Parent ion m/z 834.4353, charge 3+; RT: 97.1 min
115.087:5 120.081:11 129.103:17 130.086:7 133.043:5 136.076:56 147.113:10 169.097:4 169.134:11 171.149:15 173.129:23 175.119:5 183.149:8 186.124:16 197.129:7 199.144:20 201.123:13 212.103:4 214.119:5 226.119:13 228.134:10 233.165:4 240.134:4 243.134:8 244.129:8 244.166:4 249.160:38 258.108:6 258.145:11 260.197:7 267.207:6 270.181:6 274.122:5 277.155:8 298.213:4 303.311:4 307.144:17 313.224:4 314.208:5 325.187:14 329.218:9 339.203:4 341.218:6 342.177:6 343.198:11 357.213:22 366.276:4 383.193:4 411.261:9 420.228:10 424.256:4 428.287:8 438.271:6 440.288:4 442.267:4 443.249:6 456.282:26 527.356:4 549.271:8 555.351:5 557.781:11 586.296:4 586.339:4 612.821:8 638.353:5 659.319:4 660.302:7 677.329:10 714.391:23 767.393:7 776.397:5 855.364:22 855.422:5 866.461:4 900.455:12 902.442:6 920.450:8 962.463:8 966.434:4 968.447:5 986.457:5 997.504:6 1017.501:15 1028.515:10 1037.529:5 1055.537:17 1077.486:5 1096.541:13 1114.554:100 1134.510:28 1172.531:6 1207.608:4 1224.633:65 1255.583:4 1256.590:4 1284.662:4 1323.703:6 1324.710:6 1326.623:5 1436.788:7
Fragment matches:
m/z 147.113: y1 +K
m/z 714.391: y6
m/z 900.455: y8 +GE
m/z 1028.515: y9 +Q
m/z 1224.633: y11 +PV
m/z 612.821: y11^2
m/z 1323.703: y12 +V
m/z 1436.788: y13 +L
m/z 277.155: b2 +YL
m/z 966.434: b10
m/z 129.103: y1-18
m/z 130.086: y1-17
m/z 258.145: y2-18
m/z 1207.608: y11-17
m/z 249.160: a2
m/z 228.134: internal LGG
m/z 270.181: internal GVL
m/z 325.187: internal PVQ
m/z 341.218: internal IAGV
m/z 424.256: internal VPVQ
m/z 133.043: C(cam) immonium
m/z 136.076: Y immonium
m/z 1324.710: y12 iso1
Best hit: YLGGSSC(cam)IAGVLVPVQGEPGRQEK (0.90)
Mods: carbamidomethylation on C7
Formula: C108H177N31O35S
Mass error: +3.9 ppm
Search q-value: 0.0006
From protein: Epiplakin (Eppk1, Q8R0W0)
Protein's organism: Mus musculus
Neutral mass: 2500.284 Da
Looks chimeric with: VVVSGLPPSGSWQDLK (2+, m/z 834.95): b2 199.144, y2 260.197, b3 298.213, b5 442.267, b6 555.351, y6 776.397, y8 920.450, y9 1017.501, y10 1114.554, y12 1284.662

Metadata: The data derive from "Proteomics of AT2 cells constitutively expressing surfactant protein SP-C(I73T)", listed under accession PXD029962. Material from Mus musculus was analysed. Recorded for this sample: strain: C57BL/6J; material: isolated lung alveolar type 2 cells; genotype: wild type (WT/CreERT). enzyme=trypsin. The instrument in this experiment was Q Exactive HF; ions were fragmented by HCD.